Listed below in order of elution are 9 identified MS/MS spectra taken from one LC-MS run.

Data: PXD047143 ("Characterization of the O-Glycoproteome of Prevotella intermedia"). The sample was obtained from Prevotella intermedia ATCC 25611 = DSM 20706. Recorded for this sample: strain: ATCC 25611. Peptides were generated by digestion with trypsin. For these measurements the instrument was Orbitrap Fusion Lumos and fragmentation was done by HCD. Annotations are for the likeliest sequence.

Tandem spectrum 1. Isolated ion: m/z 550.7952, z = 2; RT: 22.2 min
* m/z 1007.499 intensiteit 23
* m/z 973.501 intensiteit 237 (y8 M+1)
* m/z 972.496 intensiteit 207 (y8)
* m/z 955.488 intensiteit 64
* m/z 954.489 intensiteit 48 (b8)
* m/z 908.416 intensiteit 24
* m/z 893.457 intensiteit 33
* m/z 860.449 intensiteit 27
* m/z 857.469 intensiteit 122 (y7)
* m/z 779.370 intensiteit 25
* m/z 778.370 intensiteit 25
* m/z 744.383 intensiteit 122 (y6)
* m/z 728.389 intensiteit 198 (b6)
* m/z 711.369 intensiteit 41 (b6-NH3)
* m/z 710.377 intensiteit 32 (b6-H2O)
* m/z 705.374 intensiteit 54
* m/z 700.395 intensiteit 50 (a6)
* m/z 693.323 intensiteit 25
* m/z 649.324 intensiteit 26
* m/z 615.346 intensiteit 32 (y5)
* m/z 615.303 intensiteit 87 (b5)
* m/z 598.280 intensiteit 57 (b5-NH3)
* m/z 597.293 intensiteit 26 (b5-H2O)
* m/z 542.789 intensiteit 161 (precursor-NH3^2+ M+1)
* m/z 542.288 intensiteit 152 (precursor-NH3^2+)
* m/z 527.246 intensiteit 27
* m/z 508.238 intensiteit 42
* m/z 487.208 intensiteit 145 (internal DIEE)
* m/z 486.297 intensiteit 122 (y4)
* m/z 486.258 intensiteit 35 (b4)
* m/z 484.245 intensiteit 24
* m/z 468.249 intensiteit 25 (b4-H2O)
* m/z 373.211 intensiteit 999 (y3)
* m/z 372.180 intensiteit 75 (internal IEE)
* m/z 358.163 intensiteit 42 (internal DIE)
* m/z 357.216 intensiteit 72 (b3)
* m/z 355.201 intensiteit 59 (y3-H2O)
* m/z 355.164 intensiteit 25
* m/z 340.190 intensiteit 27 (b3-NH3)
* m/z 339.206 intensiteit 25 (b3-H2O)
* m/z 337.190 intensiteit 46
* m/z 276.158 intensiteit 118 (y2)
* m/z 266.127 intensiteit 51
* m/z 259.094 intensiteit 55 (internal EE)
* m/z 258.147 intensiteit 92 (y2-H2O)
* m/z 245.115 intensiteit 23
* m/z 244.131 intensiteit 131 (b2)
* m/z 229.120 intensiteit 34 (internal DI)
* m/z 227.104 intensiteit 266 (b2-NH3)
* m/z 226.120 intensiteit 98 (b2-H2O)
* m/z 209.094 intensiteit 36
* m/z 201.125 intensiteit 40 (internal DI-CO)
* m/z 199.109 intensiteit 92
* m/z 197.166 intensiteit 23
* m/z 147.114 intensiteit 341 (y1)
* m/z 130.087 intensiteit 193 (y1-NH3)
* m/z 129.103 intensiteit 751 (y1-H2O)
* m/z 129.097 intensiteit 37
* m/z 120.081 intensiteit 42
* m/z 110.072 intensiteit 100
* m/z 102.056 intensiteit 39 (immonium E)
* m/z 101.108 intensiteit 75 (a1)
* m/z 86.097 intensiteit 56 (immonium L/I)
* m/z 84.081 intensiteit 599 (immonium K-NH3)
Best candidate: KDIEEIPEK
Posterior probability: 0.99
Elemental formula: C48H81N11O18; Precursor mass error: -0.2 ppm; Cleavages seen: 8 of 8; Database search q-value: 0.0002; Species: Prevotella intermedia

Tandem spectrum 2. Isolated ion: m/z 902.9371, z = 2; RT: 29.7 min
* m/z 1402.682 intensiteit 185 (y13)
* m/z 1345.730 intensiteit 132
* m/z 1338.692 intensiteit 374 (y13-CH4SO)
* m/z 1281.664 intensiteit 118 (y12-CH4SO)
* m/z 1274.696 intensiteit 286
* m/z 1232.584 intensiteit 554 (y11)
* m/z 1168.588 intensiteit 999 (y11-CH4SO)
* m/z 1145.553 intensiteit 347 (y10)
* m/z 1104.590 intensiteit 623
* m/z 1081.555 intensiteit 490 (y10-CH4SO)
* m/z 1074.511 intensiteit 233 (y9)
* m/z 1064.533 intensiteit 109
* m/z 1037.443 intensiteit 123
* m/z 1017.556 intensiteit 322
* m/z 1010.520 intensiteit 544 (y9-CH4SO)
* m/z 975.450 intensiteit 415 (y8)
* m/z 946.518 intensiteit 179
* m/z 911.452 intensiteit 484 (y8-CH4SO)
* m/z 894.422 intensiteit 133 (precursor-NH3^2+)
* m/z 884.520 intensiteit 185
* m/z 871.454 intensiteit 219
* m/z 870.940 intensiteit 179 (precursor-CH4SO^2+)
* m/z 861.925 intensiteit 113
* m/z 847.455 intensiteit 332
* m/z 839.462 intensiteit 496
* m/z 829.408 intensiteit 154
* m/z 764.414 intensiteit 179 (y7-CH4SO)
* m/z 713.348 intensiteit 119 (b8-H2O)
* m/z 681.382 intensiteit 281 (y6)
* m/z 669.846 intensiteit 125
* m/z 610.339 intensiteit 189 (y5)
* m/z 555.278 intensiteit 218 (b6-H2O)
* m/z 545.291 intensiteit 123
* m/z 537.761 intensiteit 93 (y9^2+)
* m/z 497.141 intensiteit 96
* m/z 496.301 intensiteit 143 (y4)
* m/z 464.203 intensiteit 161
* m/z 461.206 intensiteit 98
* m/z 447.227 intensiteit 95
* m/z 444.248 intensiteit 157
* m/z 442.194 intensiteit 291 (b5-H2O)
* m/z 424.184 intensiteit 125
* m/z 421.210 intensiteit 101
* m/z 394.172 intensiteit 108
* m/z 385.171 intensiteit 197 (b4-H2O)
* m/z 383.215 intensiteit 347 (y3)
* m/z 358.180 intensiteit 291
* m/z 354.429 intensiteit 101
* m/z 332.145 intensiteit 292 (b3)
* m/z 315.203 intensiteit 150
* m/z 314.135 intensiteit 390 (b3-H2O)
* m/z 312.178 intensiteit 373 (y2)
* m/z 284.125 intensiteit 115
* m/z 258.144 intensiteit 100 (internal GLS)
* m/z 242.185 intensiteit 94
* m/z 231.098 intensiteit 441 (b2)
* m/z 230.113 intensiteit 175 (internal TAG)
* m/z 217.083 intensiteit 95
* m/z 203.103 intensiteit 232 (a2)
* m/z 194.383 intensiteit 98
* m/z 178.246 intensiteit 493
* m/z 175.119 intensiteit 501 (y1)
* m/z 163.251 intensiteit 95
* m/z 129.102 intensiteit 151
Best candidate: TETAGLSAVM[Oxidation]M[Oxidation]ANLAHR
Posterior probability: 0.99
Elemental formula: C73H125N23O26S2; Precursor mass error: -0.6 ppm; Cleavages seen: 13 of 16; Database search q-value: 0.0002

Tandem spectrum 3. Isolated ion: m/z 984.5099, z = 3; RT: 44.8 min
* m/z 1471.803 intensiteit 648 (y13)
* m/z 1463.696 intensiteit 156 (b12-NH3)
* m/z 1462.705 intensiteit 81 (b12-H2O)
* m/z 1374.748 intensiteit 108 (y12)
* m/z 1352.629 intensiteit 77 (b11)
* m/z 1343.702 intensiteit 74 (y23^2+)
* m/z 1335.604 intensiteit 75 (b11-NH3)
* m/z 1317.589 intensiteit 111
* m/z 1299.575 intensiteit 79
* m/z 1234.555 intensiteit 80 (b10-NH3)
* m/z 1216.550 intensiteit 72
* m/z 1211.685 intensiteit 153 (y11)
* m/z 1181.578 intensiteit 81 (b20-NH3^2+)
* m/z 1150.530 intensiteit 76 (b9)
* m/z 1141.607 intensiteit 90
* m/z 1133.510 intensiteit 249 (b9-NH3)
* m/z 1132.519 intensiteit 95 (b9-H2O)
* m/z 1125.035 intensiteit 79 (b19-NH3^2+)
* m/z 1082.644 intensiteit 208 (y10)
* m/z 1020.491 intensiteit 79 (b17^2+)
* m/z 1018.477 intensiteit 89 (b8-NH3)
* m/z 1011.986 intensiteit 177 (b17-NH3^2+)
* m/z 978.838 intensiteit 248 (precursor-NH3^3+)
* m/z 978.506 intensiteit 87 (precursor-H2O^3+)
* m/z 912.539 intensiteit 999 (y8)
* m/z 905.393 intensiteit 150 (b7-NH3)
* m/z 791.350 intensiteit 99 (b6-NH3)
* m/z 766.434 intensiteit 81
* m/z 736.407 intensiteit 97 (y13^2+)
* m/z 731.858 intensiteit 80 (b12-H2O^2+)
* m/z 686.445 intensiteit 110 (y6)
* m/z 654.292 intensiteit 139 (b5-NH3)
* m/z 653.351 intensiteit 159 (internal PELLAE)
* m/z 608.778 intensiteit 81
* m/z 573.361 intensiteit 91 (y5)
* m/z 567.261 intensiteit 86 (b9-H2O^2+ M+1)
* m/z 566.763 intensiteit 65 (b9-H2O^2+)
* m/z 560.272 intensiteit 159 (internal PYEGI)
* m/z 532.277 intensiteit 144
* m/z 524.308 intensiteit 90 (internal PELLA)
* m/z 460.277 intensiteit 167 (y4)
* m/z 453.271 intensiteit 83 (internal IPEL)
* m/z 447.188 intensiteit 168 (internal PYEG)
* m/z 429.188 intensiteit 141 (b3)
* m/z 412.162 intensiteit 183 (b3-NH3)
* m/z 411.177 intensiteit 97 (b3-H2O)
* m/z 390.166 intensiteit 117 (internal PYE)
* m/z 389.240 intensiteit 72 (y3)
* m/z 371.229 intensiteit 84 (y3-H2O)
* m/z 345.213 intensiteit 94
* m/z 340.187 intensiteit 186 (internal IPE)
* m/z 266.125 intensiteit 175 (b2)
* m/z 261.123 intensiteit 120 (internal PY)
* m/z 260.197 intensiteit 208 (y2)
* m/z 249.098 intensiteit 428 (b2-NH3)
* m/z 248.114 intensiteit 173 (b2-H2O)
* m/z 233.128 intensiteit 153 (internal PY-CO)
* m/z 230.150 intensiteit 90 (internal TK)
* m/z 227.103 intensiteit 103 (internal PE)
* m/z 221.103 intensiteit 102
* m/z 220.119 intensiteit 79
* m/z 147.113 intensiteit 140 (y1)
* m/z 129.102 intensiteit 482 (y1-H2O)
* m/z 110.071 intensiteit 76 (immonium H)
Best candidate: QHYLEHNLDTTKPYEGIPELLAELK
Posterior probability: 0.99
Elemental formula: C134H207N33O42; Precursor mass error: +0.1 ppm; Cleavages seen: 15 of 24; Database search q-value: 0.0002

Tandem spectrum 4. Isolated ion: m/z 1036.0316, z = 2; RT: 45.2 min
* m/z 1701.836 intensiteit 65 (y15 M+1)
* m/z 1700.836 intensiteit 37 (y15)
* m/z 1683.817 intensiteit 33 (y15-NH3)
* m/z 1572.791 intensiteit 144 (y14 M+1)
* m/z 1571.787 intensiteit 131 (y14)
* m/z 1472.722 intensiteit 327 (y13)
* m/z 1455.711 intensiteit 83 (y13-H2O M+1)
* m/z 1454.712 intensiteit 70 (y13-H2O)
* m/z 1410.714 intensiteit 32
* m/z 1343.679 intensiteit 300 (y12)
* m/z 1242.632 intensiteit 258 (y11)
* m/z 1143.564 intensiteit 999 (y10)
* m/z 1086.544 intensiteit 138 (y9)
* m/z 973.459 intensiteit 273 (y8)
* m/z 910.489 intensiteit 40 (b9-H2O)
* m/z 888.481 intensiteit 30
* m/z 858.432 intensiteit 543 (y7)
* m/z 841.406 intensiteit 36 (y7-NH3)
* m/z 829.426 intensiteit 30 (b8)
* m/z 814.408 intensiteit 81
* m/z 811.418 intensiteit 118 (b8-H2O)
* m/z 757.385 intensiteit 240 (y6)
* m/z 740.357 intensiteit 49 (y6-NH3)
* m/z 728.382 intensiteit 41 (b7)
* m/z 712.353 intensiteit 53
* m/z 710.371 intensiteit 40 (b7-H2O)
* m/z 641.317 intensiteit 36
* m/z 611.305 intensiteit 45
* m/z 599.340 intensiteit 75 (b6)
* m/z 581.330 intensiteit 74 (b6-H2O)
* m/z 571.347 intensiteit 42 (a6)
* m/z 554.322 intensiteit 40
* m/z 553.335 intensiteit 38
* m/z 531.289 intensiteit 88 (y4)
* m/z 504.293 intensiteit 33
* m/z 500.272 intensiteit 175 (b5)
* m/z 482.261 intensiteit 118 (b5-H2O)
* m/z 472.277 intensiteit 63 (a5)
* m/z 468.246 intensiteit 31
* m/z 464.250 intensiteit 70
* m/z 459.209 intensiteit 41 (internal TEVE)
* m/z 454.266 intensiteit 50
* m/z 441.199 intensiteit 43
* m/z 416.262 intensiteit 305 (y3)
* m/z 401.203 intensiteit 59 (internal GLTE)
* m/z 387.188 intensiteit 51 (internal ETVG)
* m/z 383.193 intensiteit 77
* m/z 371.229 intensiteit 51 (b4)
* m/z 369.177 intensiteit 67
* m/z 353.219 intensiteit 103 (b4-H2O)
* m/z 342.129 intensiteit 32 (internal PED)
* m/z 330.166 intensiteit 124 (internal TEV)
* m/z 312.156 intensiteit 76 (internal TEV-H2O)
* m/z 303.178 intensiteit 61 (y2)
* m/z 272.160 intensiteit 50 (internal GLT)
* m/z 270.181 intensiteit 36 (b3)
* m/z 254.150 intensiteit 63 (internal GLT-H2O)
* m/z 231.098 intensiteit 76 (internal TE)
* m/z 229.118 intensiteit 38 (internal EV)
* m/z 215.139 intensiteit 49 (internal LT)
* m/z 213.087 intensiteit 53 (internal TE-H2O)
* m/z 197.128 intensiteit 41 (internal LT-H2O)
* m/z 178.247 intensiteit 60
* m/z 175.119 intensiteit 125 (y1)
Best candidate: VGLTEVETVGIDTPEDLQR
Posterior probability: 0.99
Elemental formula: C88H147N23O34; Precursor mass error: +0.3 ppm; Cleavages seen: 15 of 18; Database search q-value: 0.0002; Species: Prevotella intermedia

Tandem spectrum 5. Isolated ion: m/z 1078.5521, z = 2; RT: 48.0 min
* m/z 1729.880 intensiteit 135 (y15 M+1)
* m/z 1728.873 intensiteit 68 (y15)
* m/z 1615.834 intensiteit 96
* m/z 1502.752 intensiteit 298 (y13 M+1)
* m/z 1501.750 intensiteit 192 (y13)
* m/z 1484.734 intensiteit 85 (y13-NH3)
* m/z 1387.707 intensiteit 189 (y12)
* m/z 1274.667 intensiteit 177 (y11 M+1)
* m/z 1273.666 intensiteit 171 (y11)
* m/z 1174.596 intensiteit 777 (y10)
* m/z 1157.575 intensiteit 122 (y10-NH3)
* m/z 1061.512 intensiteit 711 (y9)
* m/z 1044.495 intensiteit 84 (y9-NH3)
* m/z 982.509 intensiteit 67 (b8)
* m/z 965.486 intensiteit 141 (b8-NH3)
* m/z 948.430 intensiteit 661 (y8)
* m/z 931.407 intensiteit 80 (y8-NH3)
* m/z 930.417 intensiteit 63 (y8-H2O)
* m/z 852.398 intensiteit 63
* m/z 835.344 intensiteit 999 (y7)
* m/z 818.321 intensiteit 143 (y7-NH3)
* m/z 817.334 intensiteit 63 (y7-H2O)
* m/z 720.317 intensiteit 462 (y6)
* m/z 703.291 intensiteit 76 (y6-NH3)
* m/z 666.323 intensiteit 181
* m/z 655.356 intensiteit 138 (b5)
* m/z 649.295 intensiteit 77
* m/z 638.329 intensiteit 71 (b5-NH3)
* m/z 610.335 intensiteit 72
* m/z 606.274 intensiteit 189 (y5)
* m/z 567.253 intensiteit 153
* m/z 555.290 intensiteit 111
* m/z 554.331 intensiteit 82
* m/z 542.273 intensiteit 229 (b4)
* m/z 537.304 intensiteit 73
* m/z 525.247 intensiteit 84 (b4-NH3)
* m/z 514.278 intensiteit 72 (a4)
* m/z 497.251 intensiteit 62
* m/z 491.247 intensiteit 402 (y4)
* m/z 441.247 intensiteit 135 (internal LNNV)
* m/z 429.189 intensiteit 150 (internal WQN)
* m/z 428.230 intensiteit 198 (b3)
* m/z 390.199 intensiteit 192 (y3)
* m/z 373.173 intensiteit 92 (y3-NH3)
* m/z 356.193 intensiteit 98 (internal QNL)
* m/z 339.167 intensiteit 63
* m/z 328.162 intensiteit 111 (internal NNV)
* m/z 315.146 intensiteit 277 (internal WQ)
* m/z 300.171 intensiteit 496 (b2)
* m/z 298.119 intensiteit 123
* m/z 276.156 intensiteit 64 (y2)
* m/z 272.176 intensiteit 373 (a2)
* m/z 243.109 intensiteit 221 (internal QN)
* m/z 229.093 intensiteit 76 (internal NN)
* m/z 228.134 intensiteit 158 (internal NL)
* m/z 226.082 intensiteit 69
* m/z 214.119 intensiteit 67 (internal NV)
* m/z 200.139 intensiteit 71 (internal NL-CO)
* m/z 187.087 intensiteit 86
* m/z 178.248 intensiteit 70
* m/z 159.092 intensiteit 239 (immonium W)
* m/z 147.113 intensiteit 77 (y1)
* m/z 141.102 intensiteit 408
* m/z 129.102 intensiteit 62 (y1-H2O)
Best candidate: IWQNLNNVLLIDNDTNEK
Posterior probability: 0.99
Elemental formula: C94H150N26O32; Precursor mass error: -0.6 ppm; Cleavages seen: 16 of 17; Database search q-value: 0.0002; Species: Prevotella intermedia

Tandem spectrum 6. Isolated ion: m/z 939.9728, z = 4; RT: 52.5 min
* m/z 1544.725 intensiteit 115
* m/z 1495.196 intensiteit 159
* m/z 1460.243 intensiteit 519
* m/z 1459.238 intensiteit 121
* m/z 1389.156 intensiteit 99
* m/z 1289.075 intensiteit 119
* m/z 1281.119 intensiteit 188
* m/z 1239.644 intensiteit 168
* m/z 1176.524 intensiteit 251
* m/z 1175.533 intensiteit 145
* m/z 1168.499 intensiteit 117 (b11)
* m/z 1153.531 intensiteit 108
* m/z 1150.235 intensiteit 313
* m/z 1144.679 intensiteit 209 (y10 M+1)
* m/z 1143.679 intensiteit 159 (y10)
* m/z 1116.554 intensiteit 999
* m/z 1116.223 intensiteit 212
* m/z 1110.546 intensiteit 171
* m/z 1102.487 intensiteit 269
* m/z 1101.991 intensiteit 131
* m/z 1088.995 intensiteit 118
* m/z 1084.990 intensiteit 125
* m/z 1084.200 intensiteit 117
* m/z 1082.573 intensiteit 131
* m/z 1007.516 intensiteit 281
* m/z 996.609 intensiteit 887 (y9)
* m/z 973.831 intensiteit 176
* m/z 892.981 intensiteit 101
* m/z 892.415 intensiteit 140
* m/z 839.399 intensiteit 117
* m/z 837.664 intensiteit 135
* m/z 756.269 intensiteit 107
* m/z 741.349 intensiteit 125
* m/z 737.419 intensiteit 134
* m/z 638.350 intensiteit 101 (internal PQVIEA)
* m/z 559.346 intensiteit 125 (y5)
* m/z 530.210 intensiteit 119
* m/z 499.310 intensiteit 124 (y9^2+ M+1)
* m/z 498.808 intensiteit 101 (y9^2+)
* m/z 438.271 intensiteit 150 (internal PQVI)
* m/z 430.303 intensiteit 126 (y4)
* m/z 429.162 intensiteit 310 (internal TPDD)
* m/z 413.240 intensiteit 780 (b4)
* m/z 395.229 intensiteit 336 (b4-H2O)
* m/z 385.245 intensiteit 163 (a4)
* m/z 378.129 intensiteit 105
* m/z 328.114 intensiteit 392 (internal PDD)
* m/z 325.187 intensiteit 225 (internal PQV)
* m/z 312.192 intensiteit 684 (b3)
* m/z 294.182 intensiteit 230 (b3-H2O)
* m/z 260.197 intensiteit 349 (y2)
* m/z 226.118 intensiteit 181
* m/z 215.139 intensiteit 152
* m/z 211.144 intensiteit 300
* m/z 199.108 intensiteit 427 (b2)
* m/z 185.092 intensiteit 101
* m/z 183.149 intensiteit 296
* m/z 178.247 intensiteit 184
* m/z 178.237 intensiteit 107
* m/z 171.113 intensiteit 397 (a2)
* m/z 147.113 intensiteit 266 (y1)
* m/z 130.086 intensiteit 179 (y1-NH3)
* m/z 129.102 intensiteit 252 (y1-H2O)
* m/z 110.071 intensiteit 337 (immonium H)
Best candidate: TPITPDDTPDDIADKEHILEMEHFPQVIEAVLK
Posterior probability: 0.90
Elemental formula: C167H262N40O56S; Precursor mass error: +0.4 ppm; Cleavages seen: 10 of 32; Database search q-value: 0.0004; Species: Prevotella intermedia

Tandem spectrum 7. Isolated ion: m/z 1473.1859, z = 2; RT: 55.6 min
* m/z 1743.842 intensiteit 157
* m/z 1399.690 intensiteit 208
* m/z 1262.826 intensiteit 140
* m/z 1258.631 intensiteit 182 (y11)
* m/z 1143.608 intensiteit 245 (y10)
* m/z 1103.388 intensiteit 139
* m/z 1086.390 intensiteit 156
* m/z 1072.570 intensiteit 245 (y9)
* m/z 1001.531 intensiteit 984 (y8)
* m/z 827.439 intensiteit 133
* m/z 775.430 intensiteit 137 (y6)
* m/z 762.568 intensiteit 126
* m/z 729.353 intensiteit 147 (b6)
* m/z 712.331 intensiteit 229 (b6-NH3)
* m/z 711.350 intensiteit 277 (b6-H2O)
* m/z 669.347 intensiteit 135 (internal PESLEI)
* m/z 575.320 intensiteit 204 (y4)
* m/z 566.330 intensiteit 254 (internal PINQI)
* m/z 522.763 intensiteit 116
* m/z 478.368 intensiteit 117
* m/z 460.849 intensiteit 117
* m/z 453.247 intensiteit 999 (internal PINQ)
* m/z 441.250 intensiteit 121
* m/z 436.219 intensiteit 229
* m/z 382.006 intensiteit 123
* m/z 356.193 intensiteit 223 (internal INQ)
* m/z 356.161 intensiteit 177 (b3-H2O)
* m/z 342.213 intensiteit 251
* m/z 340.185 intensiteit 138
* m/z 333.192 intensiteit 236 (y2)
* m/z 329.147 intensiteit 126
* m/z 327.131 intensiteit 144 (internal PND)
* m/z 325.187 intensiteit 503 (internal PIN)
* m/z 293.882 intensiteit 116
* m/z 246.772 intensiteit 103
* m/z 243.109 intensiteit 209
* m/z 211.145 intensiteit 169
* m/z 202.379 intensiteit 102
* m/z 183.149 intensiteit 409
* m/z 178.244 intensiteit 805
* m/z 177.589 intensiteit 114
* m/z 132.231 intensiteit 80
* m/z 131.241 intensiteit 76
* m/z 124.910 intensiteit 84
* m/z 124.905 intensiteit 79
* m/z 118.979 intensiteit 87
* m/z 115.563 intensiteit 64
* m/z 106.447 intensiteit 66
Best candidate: EFPINQIPNDWEGM[Oxidation]DAAPESLEIWK
Posterior probability: 0.90
Elemental formula: C133H193N31O43S; Precursor mass error: -0.6 ppm; Cleavages seen: 8 of 24; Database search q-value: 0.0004; Species: Prevotella intermedia

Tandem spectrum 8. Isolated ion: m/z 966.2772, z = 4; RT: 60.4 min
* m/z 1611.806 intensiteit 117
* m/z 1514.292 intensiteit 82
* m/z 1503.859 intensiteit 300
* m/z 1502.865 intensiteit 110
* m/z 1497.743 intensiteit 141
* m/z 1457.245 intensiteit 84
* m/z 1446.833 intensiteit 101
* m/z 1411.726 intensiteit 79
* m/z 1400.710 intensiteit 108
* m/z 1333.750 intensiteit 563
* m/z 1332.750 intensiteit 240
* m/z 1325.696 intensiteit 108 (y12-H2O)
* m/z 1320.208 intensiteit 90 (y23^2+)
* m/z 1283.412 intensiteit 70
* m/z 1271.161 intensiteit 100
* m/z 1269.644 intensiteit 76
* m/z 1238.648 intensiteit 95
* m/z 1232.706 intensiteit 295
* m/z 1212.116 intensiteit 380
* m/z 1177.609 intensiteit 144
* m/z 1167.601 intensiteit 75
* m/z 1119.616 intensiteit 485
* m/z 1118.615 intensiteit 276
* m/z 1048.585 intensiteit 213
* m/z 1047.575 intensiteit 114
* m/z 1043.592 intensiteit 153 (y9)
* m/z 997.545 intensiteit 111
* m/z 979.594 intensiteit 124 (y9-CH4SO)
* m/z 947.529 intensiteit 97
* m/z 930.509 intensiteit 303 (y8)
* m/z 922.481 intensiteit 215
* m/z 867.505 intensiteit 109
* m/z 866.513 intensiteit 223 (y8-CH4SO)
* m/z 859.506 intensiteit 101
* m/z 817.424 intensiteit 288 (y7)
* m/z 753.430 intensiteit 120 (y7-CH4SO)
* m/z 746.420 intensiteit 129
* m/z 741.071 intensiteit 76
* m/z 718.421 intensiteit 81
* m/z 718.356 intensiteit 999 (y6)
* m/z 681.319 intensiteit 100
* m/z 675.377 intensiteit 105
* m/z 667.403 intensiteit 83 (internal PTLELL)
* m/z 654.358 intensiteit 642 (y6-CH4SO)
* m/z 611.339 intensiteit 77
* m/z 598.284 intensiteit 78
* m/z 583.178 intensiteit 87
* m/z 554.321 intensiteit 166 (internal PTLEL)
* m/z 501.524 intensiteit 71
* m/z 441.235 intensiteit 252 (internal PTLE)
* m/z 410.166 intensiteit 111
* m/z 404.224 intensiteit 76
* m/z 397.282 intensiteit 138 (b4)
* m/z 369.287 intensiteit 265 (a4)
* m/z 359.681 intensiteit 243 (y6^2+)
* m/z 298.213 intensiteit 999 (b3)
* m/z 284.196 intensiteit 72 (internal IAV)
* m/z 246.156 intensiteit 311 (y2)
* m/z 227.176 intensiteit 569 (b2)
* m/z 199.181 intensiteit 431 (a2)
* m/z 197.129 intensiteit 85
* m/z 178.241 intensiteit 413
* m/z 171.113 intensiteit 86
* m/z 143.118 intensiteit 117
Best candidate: LIAVPTLELLC[Carbamidomethyl]VPVLLHHEEIEDNALLVPM[Oxidation]IDAR
Posterior probability: 0.90
Elemental formula: C174H289N43O51S2; Precursor mass error: +0.3 ppm; Cleavages seen: 9 of 33; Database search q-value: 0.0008
Probably co-isolated: DGPSAGITIATSIASALTQR (2+), giving y3 404.224, b7 598.284, y6 675.377, y7 746.420, y8 859.506, y10 1047.575, y11 1118.615, y13 1332.750

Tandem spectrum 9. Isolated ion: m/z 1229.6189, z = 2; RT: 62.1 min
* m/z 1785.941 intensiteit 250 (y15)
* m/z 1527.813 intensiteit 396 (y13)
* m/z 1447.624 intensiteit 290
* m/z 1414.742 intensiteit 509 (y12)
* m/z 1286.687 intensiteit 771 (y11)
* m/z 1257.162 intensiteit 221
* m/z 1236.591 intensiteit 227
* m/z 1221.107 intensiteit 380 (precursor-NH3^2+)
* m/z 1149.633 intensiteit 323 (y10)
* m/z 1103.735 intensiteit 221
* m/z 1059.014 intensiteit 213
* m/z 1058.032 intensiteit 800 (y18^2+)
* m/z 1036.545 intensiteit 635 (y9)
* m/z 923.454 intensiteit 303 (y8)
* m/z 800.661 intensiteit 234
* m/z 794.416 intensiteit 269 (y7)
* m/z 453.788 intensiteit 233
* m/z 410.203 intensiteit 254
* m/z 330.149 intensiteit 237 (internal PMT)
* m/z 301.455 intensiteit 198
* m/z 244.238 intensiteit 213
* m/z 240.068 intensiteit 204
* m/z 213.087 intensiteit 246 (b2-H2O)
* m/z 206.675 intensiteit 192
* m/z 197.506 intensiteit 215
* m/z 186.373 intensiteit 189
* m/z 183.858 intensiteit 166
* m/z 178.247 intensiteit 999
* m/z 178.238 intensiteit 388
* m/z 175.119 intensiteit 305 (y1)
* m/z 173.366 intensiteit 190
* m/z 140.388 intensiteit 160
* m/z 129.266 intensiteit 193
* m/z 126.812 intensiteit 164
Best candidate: ETLPMTEEIQHIIEFVQASSR
Posterior probability: 0.99
Elemental formula: C107H172N28O36S; Precursor mass error: +0.9 ppm; Cleavages seen: 10 of 20; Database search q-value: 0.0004